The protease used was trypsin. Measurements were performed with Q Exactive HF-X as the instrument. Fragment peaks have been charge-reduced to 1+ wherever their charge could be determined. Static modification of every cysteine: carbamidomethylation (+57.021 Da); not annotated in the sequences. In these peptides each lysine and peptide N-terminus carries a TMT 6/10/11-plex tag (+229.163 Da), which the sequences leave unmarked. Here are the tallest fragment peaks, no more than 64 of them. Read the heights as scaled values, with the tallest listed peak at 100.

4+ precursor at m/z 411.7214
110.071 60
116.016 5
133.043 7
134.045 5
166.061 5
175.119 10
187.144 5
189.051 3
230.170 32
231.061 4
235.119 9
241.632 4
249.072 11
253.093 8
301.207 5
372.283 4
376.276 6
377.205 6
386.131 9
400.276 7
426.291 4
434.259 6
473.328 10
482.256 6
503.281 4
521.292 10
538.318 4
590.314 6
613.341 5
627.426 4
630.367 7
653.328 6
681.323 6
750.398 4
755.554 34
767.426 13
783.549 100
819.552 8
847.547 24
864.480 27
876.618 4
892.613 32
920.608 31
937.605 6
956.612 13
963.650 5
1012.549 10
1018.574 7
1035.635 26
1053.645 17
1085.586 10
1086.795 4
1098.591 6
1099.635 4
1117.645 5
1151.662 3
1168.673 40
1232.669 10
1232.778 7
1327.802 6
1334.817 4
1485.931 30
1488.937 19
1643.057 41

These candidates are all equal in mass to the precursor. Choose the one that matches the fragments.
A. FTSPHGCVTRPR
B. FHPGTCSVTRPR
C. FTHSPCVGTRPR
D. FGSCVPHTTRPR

Chosen: D (FGSCVPHTTRPR).

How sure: 0.99
Assignments:
* 175.12 = y1
* 630.37 = y5
* 767.43 = y6
* 864.48 = y7
* 434.26 = b2
* 521.29 = b3
* 681.32 = b4
* 613.34 = y5-NH3
* 750.40 = y6-NH3
* 503.28 = b3-H2O
* 653.33 = a4
* 110.07 = imm(H)
* 133.04 = imm(C(cam))
* 230.17 = tag ion